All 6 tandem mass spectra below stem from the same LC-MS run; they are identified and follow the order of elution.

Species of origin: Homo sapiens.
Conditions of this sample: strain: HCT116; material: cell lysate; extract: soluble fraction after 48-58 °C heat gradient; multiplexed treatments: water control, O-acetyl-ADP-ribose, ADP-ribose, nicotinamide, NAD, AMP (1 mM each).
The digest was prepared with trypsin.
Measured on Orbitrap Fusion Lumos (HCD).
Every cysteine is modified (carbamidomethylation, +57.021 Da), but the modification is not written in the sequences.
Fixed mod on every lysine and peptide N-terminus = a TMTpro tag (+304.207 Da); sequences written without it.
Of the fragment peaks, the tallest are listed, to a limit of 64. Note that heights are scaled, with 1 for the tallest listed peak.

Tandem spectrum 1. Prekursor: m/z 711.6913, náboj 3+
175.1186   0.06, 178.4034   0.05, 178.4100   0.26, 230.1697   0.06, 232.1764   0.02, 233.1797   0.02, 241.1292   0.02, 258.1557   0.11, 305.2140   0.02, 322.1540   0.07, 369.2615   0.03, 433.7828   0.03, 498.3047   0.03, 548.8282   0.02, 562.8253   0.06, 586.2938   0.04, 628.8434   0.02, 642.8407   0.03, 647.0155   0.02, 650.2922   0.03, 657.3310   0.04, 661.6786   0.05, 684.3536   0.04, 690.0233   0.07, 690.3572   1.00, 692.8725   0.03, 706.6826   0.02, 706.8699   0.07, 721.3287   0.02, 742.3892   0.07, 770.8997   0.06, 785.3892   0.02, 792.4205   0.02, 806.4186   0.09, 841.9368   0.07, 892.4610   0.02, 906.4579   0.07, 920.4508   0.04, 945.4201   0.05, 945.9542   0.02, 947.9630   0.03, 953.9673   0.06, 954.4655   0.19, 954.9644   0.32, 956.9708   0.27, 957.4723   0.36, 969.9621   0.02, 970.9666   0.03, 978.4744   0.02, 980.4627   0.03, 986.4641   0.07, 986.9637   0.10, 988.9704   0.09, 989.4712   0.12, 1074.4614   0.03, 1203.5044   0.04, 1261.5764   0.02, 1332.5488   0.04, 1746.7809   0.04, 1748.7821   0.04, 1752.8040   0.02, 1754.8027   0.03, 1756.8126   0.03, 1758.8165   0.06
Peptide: KEEECQAGAAEM[+15.9949]R (prob. 99%)
Fragment assignments:
175.1186,y1+
258.1557,y2-CH4SO+
305.2140,intact tag
322.1540,y2+
369.2615,b1++
433.7828,b2++
498.3047,b3++
562.8253,b4++
586.2938,y6-CH4SO+
642.8407,b5++
650.2922,y6+
657.3310,y7-CH4SO+
690.3572,precursor-CH4SO+++
706.8699,b6++
721.3287,y7+
742.3892,b7++
770.8997,b8++
785.3892,y8-CH4SO+
806.4186,b9++
841.9368,b10++
906.4579,b11++
945.4201,y9-CH4SO+
970.9666,b12-H2O++
1074.4614,y10-CH4SO+
1203.5044,y11-CH4SO+
1332.5488,y12-CH4SO+

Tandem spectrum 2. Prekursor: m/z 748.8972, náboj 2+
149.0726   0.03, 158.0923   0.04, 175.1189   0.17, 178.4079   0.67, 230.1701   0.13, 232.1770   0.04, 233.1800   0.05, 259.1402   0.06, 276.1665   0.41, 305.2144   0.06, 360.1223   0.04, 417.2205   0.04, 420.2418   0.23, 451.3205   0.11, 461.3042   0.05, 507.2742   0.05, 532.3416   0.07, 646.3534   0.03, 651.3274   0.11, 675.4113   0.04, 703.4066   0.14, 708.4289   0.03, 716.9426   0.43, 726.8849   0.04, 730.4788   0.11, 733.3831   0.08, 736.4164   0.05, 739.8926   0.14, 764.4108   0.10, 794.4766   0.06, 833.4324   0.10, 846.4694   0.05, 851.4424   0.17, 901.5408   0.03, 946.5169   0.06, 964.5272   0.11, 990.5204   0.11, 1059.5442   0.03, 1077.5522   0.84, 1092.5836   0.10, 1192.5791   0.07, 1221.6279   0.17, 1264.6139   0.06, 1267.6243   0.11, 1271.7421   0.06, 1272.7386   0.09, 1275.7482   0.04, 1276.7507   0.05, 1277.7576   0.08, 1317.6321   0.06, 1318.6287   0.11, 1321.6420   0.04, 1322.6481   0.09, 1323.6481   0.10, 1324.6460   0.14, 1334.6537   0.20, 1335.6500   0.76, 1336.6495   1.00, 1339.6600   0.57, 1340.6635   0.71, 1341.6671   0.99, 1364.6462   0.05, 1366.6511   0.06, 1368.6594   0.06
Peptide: DSGSISLQETR (prob. 99%)
Fragment assignments:
158.0923,y1-NH3+
175.1189,y1+
259.1402,y2-NH3+
276.1665,y2+
305.2144,intact tag
420.2418,b1+
507.2742,b2+
646.3534,y5+
651.3274,b4+
733.3831,y6+
736.4164,a5+
739.8926,precursor-H2O++
764.4108,b5+
833.4324,b6-H2O+
846.4694,y7+
851.4424,b6+
946.5169,b7-H2O+
964.5272,b7+
990.5204,y9+
1059.5442,y10-H2O+
1077.5522,y10+
1092.5836,b8+
1221.6279,b9+

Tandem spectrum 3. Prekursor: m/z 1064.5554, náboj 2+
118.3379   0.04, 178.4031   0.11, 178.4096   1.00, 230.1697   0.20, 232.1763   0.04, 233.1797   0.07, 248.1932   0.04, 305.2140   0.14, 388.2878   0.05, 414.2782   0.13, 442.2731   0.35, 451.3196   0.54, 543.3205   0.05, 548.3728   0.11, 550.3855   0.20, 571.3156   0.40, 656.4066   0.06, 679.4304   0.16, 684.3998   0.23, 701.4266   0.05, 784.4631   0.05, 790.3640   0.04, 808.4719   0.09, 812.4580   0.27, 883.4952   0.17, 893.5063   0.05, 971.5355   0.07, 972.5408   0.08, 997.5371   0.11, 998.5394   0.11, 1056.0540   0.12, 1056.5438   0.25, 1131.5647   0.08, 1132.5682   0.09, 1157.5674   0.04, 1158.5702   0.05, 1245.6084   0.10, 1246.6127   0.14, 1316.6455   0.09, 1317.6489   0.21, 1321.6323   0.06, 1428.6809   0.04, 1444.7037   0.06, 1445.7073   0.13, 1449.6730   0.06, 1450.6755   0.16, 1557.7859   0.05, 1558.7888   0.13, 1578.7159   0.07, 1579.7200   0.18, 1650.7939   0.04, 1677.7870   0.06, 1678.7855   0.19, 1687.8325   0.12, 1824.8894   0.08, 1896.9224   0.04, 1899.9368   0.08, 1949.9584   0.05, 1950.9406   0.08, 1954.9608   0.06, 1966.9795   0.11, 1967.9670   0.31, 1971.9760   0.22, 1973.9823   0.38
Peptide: HELQANCYEEVK (prob. 99%)
Fragment assignments:
305.2140,intact tag
414.2782,a1+
442.2731,b1+
451.3196,y1+
543.3205,a2+
550.3855,y2+
571.3156,b2+
656.4066,a3+
679.4304,y3+
684.3998,b3+
784.4631,a4+
808.4719,y4+
812.4580,b4+
883.4952,b5+
971.5355,y5+
972.5408,y5+ isotope
997.5371,b6+
998.5394,b6+ isotope
1131.5647,y6+
1132.5682,y6+ isotope
1157.5674,b7+
1158.5702,b7+ isotope
1245.6084,y7+
1246.6127,y7+ isotope
1316.6455,y8+
1444.7037,y9+
1449.6730,b9+
1557.7859,y10+
1578.7159,b10+
1677.7870,b11+

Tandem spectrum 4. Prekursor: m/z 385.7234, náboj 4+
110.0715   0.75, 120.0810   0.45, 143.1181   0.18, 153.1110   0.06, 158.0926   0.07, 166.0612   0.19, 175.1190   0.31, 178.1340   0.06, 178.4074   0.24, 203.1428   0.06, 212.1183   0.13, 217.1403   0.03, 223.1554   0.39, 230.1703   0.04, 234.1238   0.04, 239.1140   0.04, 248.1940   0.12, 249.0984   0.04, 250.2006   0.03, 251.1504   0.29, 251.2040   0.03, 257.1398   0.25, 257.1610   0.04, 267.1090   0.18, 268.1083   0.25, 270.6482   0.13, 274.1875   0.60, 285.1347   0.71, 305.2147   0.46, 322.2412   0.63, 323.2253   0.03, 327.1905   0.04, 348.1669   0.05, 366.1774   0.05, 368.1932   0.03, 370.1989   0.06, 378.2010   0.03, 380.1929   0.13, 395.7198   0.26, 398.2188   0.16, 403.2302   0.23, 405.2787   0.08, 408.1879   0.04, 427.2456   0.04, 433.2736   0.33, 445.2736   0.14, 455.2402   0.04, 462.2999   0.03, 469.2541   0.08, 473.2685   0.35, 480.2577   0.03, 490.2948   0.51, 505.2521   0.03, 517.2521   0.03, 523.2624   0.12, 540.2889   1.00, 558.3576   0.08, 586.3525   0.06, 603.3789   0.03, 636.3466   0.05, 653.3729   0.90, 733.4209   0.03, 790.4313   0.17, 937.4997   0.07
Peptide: QGIFHIHEVR (prob. 99%)
Fragment assignments:
110.0715,H immonium
120.0810,F immonium
158.0926,y1-NH3+
175.1190,y1+
223.1554,internal-HI-CO
239.1140,internal-HE-CO
249.0984,internal-HE-H2O
251.1504,internal-HI
257.1398,internal-FH-CO
257.1610,y2-NH3+
267.1090,internal-HE
270.6482,y4++
274.1875,y2+
285.1347,internal-FH
305.2147,intact tag
327.1905,y5++
348.1669,internal-HEV-H2O
366.1774,internal-HEV
380.1929,internal-IHE
395.7198,y6++
398.2188,internal-IFH
403.2302,y3+
405.2787,a1+
433.2736,b1+
455.2402,internal-GIFH
462.2999,a2+
469.2541,y7++
473.2685,b2-NH3+
490.2948,b2+
517.2521,internal-HIHE
523.2624,y4-NH3+
540.2889,y4+
586.3525,b3-NH3+
603.3789,b3+
636.3466,y5-NH3+
653.3729,y5+
733.4209,b4-NH3+
790.4313,y6+
937.4997,y7+

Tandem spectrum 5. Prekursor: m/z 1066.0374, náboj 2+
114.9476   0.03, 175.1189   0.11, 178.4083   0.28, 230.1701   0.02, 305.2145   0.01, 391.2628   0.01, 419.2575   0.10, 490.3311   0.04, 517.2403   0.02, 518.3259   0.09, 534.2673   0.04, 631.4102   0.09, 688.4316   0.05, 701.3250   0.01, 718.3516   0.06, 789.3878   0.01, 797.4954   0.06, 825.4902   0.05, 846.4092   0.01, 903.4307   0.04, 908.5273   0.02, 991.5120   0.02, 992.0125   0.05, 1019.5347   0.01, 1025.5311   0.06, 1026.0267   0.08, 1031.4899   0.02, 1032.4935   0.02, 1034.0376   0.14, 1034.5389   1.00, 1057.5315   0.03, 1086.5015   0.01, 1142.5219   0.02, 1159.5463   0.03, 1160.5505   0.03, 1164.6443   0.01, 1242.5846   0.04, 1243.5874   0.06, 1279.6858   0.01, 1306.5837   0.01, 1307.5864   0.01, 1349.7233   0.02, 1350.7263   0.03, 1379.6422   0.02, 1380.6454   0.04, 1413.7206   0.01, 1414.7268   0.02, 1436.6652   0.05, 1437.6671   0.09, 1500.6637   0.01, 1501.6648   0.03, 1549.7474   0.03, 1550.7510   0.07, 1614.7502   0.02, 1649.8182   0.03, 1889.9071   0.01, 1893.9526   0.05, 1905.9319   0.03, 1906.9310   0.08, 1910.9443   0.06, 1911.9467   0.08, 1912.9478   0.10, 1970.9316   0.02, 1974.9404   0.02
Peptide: NVLGHM[+15.9949]QQGGAPSPFDR (prob. 99%)
Fragment assignments:
175.1189,y1+
305.2145,intact tag
391.2628,a1+
419.2575,b1+
490.3311,a2+
517.2403,y4-NH3+
518.3259,b2+
534.2673,y4+
631.4102,b3+
688.4316,b4+
701.3250,y6-NH3+
718.3516,y6+
789.3878,y7+
797.4954,a5+
825.4902,b5+
846.4092,y8+
903.4307,y9+
908.5273,b6-CH4SO+
1031.4899,y10+
1032.4935,y10+ isotope
1034.0376,precursor-CH4SO++
1057.5315,precursor-NH3++
1142.5219,y11-NH3+
1159.5463,y11+
1160.5505,y11+ isotope
1164.6443,b8-CH4SO+
1242.5846,y12-CH4SO+
1243.5874,y12-CH4SO+ isotope
1306.5837,y12+
1307.5864,y12+ isotope
1349.7233,b11-CH4SO+
1350.7263,b11-CH4SO+ isotope
1379.6422,y13-CH4SO+
1413.7206,b11+
1414.7268,b11+ isotope
1436.6652,y14-CH4SO+
1500.6637,y14+
1549.7474,y15-CH4SO+

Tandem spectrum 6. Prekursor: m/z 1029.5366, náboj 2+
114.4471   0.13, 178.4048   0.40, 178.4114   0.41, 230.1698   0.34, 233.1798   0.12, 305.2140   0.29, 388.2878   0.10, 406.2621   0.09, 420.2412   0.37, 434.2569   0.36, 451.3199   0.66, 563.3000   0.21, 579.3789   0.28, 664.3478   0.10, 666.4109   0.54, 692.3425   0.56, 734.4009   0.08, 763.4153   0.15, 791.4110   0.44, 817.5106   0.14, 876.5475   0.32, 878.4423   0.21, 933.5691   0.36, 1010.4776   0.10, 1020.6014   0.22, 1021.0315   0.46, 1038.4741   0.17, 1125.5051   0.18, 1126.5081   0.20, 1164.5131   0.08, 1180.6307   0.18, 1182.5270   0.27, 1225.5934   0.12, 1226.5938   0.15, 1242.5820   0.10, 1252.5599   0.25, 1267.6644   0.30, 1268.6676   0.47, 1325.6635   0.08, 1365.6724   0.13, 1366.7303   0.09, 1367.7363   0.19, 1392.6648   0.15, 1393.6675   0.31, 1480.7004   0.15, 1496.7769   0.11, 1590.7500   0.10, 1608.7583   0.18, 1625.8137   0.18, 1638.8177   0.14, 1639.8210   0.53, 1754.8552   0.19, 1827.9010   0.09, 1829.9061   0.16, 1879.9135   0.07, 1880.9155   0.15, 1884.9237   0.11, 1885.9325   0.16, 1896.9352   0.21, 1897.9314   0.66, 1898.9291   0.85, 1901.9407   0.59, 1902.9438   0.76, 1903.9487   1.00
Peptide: EEEVSCSGPLSQK (prob. 99%)
Fragment assignments:
305.2140,intact tag
406.2621,a1+
434.2569,b1+
451.3199,y1+
563.3000,b2+
579.3789,y2+
664.3478,a3+
666.4109,y3+
692.3425,b3+
763.4153,a4+
791.4110,b4+
876.5475,y5+
878.4423,b5+
933.5691,y6+
1010.4776,a6+
1020.6014,y7+
1021.0315,precursor-NH3++
1038.4741,b6+
1125.5051,b7+
1126.5081,b7+ isotope
1164.5131,b8-H2O+
1180.6307,y8+
1182.5270,b8+
1267.6644,y9+
1366.7303,y10+
1392.6648,b10+